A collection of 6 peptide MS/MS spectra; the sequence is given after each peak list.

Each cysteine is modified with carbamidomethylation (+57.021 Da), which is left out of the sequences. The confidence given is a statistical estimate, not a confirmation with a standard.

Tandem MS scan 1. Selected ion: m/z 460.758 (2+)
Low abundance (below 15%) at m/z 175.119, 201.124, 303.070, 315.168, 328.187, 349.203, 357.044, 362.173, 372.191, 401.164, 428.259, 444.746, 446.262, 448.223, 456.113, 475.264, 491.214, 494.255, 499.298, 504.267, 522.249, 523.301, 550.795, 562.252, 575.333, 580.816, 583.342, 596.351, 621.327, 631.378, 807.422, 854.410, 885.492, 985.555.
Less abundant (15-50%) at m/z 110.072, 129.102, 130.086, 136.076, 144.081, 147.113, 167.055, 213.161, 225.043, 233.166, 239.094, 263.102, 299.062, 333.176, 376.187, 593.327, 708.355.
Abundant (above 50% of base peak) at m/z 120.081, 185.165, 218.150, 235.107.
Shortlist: {"LVDFLDAK": "99%"}
Intensity explained: 66%
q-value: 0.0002
From protein: Serpin I2 (Serpini2, Q9JK88)
Neutral mass: 919.501 Da
Order not fixed by the main ion series: none
Labelled peaks:
  120.081 Imm-F
  129.102 y1-H2O
  130.086 y1-NH3
  147.113 y1
  185.165 a2
  201.124 y2-NH3
  213.161 b2
  218.150 y2
  235.107 internal-DF-CO
  263.102 internal-DF
  315.168 y3-H2O
  328.187 b3
  333.176 y3
  362.173 internal-VDF
  376.187 internal-DFL
  446.262 y4
  475.264 b4
  491.214 internal-DFLD
  593.327 y5
  708.355 y6
  807.422 y7

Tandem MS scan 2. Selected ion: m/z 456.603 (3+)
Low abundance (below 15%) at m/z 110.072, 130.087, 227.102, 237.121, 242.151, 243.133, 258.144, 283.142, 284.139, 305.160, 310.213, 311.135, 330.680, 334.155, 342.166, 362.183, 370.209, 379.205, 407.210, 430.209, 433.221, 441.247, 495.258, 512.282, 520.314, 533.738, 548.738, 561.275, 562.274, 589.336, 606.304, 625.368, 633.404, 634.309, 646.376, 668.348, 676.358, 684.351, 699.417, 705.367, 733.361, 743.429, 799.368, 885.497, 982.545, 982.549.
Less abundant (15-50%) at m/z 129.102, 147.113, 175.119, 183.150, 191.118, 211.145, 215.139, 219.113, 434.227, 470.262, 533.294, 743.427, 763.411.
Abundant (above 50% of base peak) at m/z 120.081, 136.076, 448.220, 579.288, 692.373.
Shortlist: {"LQQAALPIVSEAK": "90%"}
Intensity explained: 15%
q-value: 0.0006
From protein: Chymotrypsinogen B (Ctrb1, Q9CR35)
Neutral mass: 1366.787 Da
Order not fixed by the main ion series: L1-Q2, S10-A12
Labelled peaks:
  129.102 y1-H2O
  130.087 y1-NH3
  147.113 y1
  242.151 b2
  258.144 y5-H2O++
  370.209 b3
  434.227 y4
  441.247 b4
  495.258 b5-NH3
  512.282 b5
  533.294 y5
  625.368 b6
  646.376 y6
  743.429 y7

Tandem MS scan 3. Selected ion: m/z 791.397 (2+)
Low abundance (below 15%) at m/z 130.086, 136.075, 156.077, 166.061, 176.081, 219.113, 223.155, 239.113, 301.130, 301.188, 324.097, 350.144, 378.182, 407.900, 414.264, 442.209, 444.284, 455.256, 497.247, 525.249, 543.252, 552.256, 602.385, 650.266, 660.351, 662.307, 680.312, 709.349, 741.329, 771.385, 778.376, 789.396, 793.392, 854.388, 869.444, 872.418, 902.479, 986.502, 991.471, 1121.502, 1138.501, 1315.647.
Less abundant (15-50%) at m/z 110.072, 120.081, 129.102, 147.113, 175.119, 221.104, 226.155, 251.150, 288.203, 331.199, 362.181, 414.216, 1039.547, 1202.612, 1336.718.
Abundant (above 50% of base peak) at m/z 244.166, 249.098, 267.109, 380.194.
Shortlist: {"EHLYHLESELSPK": "99%"}
Intensity explained: 75%
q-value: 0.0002
From protein: MYG1 exonuclease (Myg1, Q9JK81)
Neutral mass: 1580.779 Da
Order not fixed by the main ion series: E1-H2, S8-E9
Labelled peaks:
  110.072 Imm-H
  129.102 y1-H2O
  130.086 y1-NH3
  136.075 Imm-Y
  147.113 y1
  223.155 internal-HL-CO
  226.155 y2-H2O
  239.113 a2
  244.166 y2
  249.098 b2-H2O
  251.150 internal-HL
  267.109 b2
  301.130 internal-YH
  331.199 y3
  362.181 b3-H2O
  380.194 b3
  414.216 internal-HLY
  444.284 y4
  525.249 b4-H2O
  543.252 b4
  660.351 y6
  662.307 b5-H2O
  680.312 b5
  709.349 b12-H2O++
  771.385 y7-H2O
  789.396 y7
  793.392 b6
  902.479 y8
  991.471 b8-H2O
  1039.547 y9
  1138.501 b9
  1202.612 y10

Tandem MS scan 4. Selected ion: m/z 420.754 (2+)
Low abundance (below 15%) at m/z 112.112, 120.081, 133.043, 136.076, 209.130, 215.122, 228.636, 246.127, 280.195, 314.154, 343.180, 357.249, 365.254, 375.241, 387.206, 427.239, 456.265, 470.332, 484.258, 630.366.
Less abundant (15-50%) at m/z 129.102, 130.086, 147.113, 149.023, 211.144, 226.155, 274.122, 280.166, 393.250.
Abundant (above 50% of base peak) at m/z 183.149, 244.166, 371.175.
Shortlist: {"LCPIIPK": "98%"}
Intensity explained: 73%
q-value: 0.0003
From protein: Tudor domain-containing protein 1 (Tdrd1, Q99MV1)
Neutral mass: 839.493 Da
Order not fixed by the main ion series: L1-C2
Labelled peaks:
  129.102 y1-H2O
  130.086 y1-NH3
  133.043 Imm-C(cam)
  147.113 y1
  183.149 internal-PI-CO
  211.144 internal-PI
  226.155 y2-H2O
  244.166 y2
  246.127 a2
  274.122 b2
  343.180 a3
  357.249 y3
  371.175 b3
  456.265 a4
  470.332 y4
  484.258 b4

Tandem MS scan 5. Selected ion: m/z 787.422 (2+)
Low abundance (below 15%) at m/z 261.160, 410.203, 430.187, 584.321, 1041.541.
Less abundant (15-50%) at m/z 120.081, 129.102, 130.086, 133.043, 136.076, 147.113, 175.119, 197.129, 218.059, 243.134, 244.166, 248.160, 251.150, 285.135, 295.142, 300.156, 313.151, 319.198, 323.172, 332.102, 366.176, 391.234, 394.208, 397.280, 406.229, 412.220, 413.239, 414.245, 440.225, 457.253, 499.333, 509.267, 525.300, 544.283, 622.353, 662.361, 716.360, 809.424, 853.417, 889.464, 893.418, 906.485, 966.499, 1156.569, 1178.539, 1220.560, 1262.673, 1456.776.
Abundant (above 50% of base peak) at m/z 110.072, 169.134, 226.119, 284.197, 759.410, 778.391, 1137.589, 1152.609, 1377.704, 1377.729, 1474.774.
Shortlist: {"VPPQSVIHFYSATK": "99%"}
Intensity explained: 49%
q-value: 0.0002
From protein: Dehydrogenase/reductase SDR family member 11 (Dhrs11, Q3U0B3)
Neutral mass: 1572.829 Da
Order not fixed by the main ion series: P3-Q4, F9-Y10
Labelled peaks:
  110.072 Imm-H
  120.081 Imm-F
  129.102 y1-H2O
  130.086 y1-NH3
  136.076 Imm-Y
  147.113 y1
  169.134 a2
  197.129 b2
  248.160 y2
  295.142 internal-PQS-H2O
  313.151 internal-PQS
  319.198 y3
  323.172 internal-PPQ
  406.229 y4
  410.203 internal-PPQS
  412.220 internal-PQSV
  509.267 b5
  525.300 internal-PQSVI
  622.353 internal-PPQSVI
  662.361 internal-PQSVIH
  716.360 y6
  853.417 y7
  966.499 y8
  1152.609 y10
  1377.704 y12
  1456.776 y13-H2O
  1474.774 y13

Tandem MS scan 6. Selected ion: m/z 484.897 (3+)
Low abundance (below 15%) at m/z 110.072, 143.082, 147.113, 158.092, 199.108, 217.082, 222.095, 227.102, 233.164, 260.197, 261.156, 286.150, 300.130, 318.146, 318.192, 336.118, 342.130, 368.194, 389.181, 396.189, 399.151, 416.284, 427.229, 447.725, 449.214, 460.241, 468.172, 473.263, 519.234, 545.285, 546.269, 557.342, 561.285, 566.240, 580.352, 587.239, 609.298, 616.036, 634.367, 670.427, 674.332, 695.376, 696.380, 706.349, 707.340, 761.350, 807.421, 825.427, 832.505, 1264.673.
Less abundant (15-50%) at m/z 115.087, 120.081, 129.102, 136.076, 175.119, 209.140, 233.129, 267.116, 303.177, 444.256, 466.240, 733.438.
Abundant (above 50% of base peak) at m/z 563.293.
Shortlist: {"KFPEDGSEPYGAR": "90%"}
Intensity explained: 41%
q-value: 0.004
From protein: Fructose-1,6-bisphosphatase isozyme 2 (Fbp2, P70695)
Neutral mass: 1451.669 Da
Order not fixed by the main ion series: K1-S7, G11-A12
Labelled peaks:
  120.081 Imm-F
  136.076 Imm-Y
  158.092 y1-NH3
  175.119 y1
  286.150 y3-NH3
  303.177 y3
  318.146 internal-PYG
  342.130 internal-PED
  389.181 internal-PYGA
  399.151 internal-PEDG
  449.214 y4-NH3
  466.240 y4
  546.269 y5-NH3
  563.293 y5
  674.332 y6-H2O
  761.350 b7

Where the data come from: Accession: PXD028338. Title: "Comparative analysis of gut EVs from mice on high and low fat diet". Derived from Mus musculus. The sample: material: small intestine-derived extracellular vesicles; treatment: high-fat diet; extract: ultracentrifugation and sucrose cushion EV pellet. Protease: trypsin. The instrument used was Q Exactive HF.